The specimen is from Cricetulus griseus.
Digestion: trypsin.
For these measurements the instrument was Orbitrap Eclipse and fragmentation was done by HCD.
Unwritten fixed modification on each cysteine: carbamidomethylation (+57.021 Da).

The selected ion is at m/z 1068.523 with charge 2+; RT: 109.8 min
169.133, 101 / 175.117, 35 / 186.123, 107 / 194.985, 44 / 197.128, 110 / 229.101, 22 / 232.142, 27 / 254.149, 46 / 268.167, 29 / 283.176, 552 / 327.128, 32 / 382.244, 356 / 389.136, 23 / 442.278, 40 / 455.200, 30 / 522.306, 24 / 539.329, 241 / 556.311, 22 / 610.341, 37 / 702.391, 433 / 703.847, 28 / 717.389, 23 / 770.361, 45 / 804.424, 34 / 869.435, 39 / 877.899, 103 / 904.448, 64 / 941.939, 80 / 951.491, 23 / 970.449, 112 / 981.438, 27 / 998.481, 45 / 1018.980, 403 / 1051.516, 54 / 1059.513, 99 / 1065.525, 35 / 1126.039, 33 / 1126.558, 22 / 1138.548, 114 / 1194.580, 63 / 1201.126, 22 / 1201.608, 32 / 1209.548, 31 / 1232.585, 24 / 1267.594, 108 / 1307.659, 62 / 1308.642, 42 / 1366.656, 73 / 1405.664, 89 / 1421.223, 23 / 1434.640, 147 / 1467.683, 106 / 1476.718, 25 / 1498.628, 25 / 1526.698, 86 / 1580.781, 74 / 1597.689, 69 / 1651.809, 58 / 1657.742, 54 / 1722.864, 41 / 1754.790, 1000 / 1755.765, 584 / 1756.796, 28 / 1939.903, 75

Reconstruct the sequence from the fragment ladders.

Precursor m/z = 1068.523, charge = 2+, neutral mass = 2135.031 Da.

For the y series, read from the C-terminus and start from water plus a proton (19.018):
y1 175.117: +156.099 = R
y2 232.142: +57.025 = G
y4 442.278: +210.136 = a mass that would fit L/I + P
y5 539.329: +97.051 = P
y6 702.391: +163.062 = Y
y8 904.448: +202.057 = a mass that would fit D + S
y9 1051.516: +147.068 = F
y10 1138.548: +87.032 = S
y11 1267.594: +129.046 = E
y12 1366.656: +99.062 = V
y13 1526.698: +160.042 = C(+57.02)
y14 1657.742: +131.044 = M
y15 1754.790: +97.048 = P
y17 1939.903: +185.113 = a mass that would fit G + K
What remains between the final y ion and the whole peptide (MH+)? 196.14 = a mass that would fit P + V

b ions: N-terminus first, starting mass one proton (1.007):
b2 197.128: +196.121 = a mass that would fit P + V
b3 254.149: +57.021 = G
b4 382.244: +128.095 = K
b6 610.341: +228.097 = a mass that would fit D + L/I, or E + V, or M + P, or N + N
b7 770.361: +160.020 = C(+57.02)
b8 869.435: +99.074 = V
b9 998.481: +129.046 = E
b11 1232.585: +234.104 = a mass that would fit A + Y, or F + S, or H + P
b13 1434.640: +202.055 = a mass that would fit D + S
b14 1597.689: +163.049 = Y

What the steps support is <196.121>GKPMCVESF<202.055>YP<210.136>GR; they leave the rest open.

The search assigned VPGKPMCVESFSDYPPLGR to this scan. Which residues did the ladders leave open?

- VP: calculated 196.121, observed 196.121
- SD: calculated 202.059, observed 202.055
- PL: calculated 210.137, observed 210.136
Its calculated mass is 2135.018 Da, and the precursor gives 2135.031.

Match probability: 90%
Matched peaks:
- 175.117: y1 +R
- 232.142: y2 +G
- 442.278: y4 +PL
- 539.329: y5 +P
- 702.391: y6 +Y
- 904.448: y8 +SD
- 1051.516: y9 +F
- 1138.548: y10 +S
- 1267.594: y11 +E
- 1366.656: y12 +V
- 1526.698: y13 +C
- 1657.742: y14 +M
- 1754.790: y15 +P
- 877.899: y15 2+
- 941.939: y16 2+ +K
- 1939.903: y17 +G
- 970.449: y17 2+
- 1018.980: y18 2+ +P
- 197.128: b2 +VP
- 254.149: b3 +G
- 382.244: b4 +K
- 610.341: b6 +PM
- 770.361: b7 +C
- 869.435: b8 +V
- 998.481: b9 +E
- 1232.585: b11 +SF
- 1434.640: b13 +SD
- 1597.689: b14 +Y
- 522.306: y5-NH3
- 981.438: b9-NH3
- 169.133: a2
- 1059.513: precursor-H2O 2+
- 186.123: internal GK
- 229.101: internal PM
- 268.167: internal PLG
- 283.176: internal PGK